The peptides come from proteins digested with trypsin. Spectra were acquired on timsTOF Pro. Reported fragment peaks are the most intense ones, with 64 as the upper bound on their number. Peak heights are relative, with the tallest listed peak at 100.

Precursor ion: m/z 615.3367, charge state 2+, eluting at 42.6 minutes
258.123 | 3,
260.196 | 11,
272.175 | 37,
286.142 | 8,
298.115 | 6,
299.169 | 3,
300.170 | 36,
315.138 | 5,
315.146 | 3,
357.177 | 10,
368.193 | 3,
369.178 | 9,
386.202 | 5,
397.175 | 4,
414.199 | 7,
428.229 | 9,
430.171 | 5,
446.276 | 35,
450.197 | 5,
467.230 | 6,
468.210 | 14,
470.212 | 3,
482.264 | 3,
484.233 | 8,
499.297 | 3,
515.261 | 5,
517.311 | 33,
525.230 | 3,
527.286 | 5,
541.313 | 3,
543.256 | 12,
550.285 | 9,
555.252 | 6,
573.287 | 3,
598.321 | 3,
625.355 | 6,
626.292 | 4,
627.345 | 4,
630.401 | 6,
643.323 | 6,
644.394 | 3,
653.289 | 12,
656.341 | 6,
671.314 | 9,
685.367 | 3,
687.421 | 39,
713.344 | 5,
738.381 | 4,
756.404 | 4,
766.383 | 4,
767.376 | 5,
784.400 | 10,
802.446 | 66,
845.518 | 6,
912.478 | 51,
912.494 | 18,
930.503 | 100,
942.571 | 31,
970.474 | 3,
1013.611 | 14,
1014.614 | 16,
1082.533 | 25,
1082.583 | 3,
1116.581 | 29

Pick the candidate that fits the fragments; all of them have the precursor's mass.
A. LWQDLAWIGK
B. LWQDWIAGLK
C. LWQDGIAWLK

C (LWQDGIAWLK). Matches among the b and y ions: 8 for A, 9 for B and 13 for C.

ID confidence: 99%
Peak labels:
mz,ion
258.123,int AW
260.196,y2
272.175,a2
300.170,b2
315.146,int WQ
357.177,int DGIA
414.199,int QDGI
428.229,b3
430.171,int WQD
446.276,y3
515.261,a4
517.311,y4
543.256,b4
550.285,y9-17(2+)
630.401,y5
687.421,y6
756.404,a7
766.383,b7-18
767.376,b7-17
784.400,b7
802.446,y7
912.494,y8-18
930.503,y8
970.474,b8
1116.581,y9